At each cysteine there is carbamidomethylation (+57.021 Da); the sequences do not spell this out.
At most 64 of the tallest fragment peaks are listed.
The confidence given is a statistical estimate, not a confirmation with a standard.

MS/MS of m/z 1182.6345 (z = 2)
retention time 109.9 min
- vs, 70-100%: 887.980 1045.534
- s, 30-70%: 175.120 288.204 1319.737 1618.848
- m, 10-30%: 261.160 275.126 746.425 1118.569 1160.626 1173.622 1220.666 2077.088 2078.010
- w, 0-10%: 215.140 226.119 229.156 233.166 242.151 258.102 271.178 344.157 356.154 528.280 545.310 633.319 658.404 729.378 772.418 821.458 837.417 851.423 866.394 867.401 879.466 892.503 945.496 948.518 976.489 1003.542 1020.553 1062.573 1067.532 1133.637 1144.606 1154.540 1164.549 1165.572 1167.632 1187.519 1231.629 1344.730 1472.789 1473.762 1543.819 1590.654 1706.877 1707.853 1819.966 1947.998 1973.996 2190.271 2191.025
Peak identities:
  175.120 y1 +R
  288.204 y2 +L
  545.310 y4 +QE
  821.458 y6 +YL
  892.503 y7 +A
  1020.553 y8 +Q
  1133.637 y9 +I
  1220.666 y10 +S
  1319.737 y11 +V
  1618.848 y14 +PSD
  887.980 y15++ +R
  945.496 y16++ +D
  261.160 b2 +FL
  746.425 b6
  1045.534 b9 +PSD
  1144.606 b10 +V
  1231.629 b11 +S
  1344.730 b12 +I
  1472.789 b13 +Q
  1543.819 b14 +A
  772.418 b14++
  1706.877 b15 +Y
  1819.966 b16 +L
  1947.998 b17 +Q
  2077.088 b18 +E
  271.178 y2-NH3
  528.280 y4-NH3
  879.466 y15-NH3++
  1973.996 y17-NH3
  233.166 a2
  1173.622 parent-H2O++
  215.140 internal IT
  242.151 internal IQ
Peptide call: FLITDRPSDVSIQAYLQELR
Confidence in the match: firm, 99%
Other contenders: none
Modified residues: none | Backbone bonds with an ion: 15 of 19 | From protein: Uncharacterized protein (A0A8R2QU40) | Precursor neutral mass: 2363.254 Da | Order taken from the database: F1-L2, I3-T4, P7-D9

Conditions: The specimen is from Bombyx mori. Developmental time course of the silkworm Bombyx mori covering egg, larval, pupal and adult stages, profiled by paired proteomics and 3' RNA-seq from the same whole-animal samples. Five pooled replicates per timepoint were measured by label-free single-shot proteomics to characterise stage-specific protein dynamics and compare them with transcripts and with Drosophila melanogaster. The sample: material: whole animal; time: pupa, day 3 post-pupation; stage: pupa. Digest: trypsin. Note that the data were acquired on Orbitrap Exploris 480 with HCD fragmentation.